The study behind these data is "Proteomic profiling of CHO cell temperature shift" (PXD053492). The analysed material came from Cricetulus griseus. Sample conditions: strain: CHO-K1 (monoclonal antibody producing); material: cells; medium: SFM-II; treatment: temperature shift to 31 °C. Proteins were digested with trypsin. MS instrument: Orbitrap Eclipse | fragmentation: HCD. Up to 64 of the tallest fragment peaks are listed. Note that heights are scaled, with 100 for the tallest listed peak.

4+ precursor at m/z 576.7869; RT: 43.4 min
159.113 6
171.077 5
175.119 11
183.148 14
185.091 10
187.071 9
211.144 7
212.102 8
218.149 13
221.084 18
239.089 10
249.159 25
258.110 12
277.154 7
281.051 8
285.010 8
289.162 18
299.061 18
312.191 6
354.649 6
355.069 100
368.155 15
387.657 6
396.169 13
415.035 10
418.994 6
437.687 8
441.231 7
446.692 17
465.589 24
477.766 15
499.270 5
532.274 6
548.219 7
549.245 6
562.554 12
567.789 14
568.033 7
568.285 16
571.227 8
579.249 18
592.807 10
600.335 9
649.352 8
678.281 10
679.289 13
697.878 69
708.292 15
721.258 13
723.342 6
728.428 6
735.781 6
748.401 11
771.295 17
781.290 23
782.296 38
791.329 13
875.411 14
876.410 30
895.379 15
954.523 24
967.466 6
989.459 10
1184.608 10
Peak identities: 218.149 y2 | 600.335 y6 | 728.428 y7 | 954.523 y9 | 477.766 y9²⁺ | 1184.608 y11 | 592.807 y11²⁺ | 649.352 y12²⁺ | 697.878 y13²⁺ | 465.589 y13³⁺ | 748.401 y14²⁺ | 499.270 y14³⁺ | 368.155 b3 | 579.249 b5 | 708.292 b6 | 354.649 b6²⁺ | 791.329 b7-H2O | 396.169 b7-H2O²⁺ | 446.692 b8-H2O²⁺ | 312.191 int(TPL) | 441.231 int(PLTE)
Top hit: HTEPNETTPLTEPEKGPVEAK (confident, 99%)
Modifications: none
Calculated mass: 2303.1281 Da
Cleavages seen: 11 of 20
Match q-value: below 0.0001
Neutral mass: 2303.118 Da
Residues the ladder does not order: H1-E3, P4-N5, T11-E12, P13-E14, G16-E19, A20-K21